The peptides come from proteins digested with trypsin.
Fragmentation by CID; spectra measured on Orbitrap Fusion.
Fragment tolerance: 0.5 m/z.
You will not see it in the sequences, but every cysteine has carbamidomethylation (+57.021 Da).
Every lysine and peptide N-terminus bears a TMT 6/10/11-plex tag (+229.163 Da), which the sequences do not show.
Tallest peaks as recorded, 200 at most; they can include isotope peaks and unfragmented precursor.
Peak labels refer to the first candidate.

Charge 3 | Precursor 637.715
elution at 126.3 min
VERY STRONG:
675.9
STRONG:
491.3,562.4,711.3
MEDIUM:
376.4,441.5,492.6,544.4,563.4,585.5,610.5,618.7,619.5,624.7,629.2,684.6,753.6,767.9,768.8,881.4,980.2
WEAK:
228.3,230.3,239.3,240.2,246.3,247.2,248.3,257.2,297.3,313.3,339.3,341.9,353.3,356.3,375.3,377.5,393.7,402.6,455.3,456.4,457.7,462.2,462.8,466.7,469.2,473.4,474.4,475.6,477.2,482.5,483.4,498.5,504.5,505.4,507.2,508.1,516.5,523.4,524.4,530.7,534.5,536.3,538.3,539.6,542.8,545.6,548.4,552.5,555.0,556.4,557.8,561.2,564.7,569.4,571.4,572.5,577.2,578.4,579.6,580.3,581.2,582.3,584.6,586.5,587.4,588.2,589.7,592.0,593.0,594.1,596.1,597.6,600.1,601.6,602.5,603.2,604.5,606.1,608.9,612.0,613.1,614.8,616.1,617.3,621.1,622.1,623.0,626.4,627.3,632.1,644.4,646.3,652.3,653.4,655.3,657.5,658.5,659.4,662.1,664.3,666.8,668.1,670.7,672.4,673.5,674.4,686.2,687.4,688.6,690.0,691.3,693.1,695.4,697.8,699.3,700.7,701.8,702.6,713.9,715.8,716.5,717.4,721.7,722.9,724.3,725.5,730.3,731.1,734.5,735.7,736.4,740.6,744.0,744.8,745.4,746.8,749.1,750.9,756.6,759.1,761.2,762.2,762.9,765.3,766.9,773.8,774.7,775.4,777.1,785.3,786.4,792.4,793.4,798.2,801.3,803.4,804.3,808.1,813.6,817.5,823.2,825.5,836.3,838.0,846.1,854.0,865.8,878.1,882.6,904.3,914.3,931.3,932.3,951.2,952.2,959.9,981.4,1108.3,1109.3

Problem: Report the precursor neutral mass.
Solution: 1910.123 Da, from (m/z − 1.00728) × 3.

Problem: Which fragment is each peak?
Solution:
mz,ion
376.4,y1
491.3,y2
562.4,y3
585.5,b3
753.6,b5
441.5,b6^2+
555.0,b8^2+
618.7,b9^2+
675.9,b10^2+
711.3,b11^2+
473.4,y2-H2O
544.4,y3-H2O
377.5,y1 isotope
474.4,y2-H2O isotope
563.4,y3 isotope
586.5,b3 isotope

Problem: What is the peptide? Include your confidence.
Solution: LLEPAQVQQLADK, probability 99%

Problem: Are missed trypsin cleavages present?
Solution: There are none.

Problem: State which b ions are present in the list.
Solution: b3, b5, b6, b8, b9, b10 and b11.

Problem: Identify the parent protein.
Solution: Xyloside xylosyltransferase 1 (XXYLT1, Q8NBI6), residues 309 to 321.

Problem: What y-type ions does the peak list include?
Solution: y1, y2 and y3.